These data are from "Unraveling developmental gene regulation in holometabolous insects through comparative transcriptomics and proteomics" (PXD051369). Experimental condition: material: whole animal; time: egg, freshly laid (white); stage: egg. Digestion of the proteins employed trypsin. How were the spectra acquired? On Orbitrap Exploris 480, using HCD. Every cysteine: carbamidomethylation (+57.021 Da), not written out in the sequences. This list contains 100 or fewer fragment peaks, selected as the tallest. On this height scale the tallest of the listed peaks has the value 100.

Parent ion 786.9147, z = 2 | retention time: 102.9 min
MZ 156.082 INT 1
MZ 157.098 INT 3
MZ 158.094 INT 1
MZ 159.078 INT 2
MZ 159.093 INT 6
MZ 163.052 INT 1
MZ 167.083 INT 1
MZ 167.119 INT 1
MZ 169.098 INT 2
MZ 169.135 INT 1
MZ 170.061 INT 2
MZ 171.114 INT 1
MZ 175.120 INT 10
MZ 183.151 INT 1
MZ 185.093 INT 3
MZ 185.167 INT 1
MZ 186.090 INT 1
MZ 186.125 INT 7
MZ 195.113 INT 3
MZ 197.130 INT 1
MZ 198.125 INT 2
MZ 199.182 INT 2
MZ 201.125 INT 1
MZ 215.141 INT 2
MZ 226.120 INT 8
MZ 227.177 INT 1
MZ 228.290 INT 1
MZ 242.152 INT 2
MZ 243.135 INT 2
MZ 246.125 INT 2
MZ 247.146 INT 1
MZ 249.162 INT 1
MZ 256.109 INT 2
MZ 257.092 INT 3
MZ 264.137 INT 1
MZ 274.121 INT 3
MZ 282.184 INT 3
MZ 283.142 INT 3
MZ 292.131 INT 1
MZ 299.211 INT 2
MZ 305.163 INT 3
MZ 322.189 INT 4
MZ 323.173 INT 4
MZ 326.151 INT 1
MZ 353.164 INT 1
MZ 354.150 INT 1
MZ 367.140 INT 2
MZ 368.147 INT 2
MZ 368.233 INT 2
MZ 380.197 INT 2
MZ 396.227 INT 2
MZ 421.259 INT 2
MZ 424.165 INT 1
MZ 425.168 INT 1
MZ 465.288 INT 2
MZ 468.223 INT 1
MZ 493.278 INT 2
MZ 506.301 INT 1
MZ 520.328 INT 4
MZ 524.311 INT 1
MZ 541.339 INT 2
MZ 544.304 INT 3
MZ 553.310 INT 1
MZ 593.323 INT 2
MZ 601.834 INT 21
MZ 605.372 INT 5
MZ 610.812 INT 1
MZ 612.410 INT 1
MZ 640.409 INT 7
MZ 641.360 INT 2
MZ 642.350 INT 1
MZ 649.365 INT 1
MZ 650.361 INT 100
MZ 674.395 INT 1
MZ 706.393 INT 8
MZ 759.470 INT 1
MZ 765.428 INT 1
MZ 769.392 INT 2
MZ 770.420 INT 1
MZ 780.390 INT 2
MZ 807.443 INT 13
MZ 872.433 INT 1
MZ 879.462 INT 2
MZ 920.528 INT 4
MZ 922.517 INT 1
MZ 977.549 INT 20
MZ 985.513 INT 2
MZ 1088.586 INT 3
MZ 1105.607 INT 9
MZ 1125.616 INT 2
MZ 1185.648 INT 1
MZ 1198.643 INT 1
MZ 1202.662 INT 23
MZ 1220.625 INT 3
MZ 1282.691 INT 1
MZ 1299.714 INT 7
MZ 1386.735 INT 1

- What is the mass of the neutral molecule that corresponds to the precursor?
  1571.815 Da, where the mass equals 2 times (m/z − 1.00728).

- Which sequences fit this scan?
  WSPPQGLTGEVVFR
Match probability: 99%

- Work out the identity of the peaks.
  175.120 (y1+), 322.189 (y2+), 421.259 (y3+), 520.328 (y4+), 649.365 (y5+), 706.393 (y6+), 807.443 (y7+), 920.528 (y8+), 977.549 (y9+), 1105.607 (y10+), 553.310 (y10++), 1202.662 (y11+), 601.834 (y11++), 1299.714 (y12+), 650.361 (y12++), 274.121 (b2+), 468.223 (b4+), 158.094 (y1-NH3+), 305.163 (y2-NH3+), 1088.586 (y10-NH3+), 544.304 (y10-H2O++), 593.323 (y11-NH3++), 1282.691 (y12-NH3+), 641.360 (y12-H2O++), 256.109 (b2-H2O+), 353.164 (b3-H2O+), 246.125 (a2+), 157.098 (int SP-CO), 159.078 (int TG), 167.083 (int SP-H2O), 167.119 (int PP-CO), 171.114 (int GL), 185.093 (int SP), 186.090 (int QG), 195.113 (int PP), 197.130 (int LT-H2O), 198.125 (int PQ-CO), 215.141 (int LT), 226.120 (int PQ), 247.146 (int VF), 283.142 (int PQG), 323.173 (int PPQ), 380.197 (int PPQG), 396.227 (int PQGL), 493.278 (int PPQGL), 159.093 (imm W)

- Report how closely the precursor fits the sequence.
  theoretical_mz=786.9121; error=+3.3 ppm.

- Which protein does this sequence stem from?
  Putative defense protein (Q008X1), residues 135 to 148.

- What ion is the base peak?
  Ion: y12++. m/z: 650.361. Corresponds to the last 12 residues (PPQGLTGEVVFR), charge 2+.

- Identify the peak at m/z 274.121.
  The peak at m/z 274.121 comes from b2+, that is, the first 2 residues (WS), charge 1+.